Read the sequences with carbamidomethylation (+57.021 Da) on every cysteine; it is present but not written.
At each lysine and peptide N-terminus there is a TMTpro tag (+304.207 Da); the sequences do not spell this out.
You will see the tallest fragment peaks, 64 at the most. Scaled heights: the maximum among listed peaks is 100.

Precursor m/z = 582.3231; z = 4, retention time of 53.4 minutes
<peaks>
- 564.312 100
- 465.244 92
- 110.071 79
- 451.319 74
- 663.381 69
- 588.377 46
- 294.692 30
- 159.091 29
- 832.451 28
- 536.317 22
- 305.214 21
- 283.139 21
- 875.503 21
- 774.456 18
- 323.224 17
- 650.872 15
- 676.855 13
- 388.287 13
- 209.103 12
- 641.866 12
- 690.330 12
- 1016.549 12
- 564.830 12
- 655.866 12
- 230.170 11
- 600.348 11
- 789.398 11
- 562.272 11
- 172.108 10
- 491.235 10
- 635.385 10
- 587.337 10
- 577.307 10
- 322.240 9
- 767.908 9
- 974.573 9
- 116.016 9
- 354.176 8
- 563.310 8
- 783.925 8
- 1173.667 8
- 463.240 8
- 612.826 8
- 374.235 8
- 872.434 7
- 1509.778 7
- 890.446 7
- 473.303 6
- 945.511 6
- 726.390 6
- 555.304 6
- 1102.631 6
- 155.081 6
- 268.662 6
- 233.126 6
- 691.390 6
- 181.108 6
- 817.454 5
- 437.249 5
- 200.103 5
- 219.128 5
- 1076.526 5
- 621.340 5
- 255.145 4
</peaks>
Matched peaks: y1 at 451.319, y2 at 588.377, y2++ at 294.692, y3 at 774.456, y4 at 875.503, y5 at 974.573, y6 at 1102.631, y7 at 1173.667, y7++ at 587.337, y8++ at 655.866, y9++ at 691.390, y11++ at 783.925, y12++ at 832.451, y12+++ at 555.304, b1 at 465.244, b2 at 564.312, b3 at 663.381, b5 at 817.454, b6 at 945.511, b7 at 1016.549, b8++ at 577.307, b9++ at 612.826, b10++ at 676.855, b11++ at 726.390, b12-H2O++ at 767.908, a1 at 437.249, a2 at 536.317, a3 at 635.385, internal PG at 155.081, internal QA-CO at 172.108, internal AH-CO at 181.108, internal QA at 200.103, internal AH at 209.103, internal PGQ at 283.139, internal PGQA at 354.176, internal PGQAH at 491.235, internal PGQAHA at 562.272, imm. H at 110.071, imm. W at 159.091, cleaved tag at 305.214
Peptide call: CVVPGQAHAQVTWHK
Est. probability: 99%
Modified residues: only the fixed ones
Theoretical neutral mass: 2325.2661 Da
Share of listed intensity explained: 80%
Bond coverage: 14 of 14
Protein match: Basement membrane-specific heparan sulfate proteoglycan core protein (HSPG2, P98160)
Species: Homo sapiens
Neutral mass: 2325.263 Da

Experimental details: The sample was prepared from Homo sapiens. Digested with trypsin. MS instrument: Orbitrap Exploris 480 | fragmentation: HCD.